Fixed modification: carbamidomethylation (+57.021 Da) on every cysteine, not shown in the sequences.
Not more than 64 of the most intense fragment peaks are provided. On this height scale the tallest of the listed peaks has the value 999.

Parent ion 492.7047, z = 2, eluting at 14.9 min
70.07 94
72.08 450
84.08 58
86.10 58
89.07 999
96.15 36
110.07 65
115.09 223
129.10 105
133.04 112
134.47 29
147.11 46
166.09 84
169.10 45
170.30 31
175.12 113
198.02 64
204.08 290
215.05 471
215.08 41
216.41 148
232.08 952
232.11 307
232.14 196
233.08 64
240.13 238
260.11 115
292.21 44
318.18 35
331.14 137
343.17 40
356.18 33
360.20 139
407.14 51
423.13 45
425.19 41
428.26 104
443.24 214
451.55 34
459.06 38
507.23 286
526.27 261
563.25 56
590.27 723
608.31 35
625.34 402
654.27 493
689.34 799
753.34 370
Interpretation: ACVM[Oxidation]M[Oxidation]QGR
Est. probability: 99%
Mods: oxidation on M4 and oxidation on M5 | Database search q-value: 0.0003
Explained peaks:
b2	232.08
y6-CH4SO	689.34
y5-CH4SO	590.27
y5	654.27
immonium V	72.08
y6	753.34
a2	204.08
y4	507.23
y4-CH4SO	443.24
y2	232.14
y3	360.20
b3	331.14
y1	175.12
immonium C(cam)	133.04
int CVM[Oxidation]	407.14
int M[Oxidation]M[Oxidation]Q	423.13
y3-NH3	343.17

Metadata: Organism: Homo sapiens. Sample conditions: material: activated CD4+ T cells; clinical group: healthy; extract: anti-V5 immunoprecipitation, in-gel tryptic digest. The proteins had been digested by trypsin. The peptide ions were fragmented by HCD; the mass spectrometer was Q Exactive HF.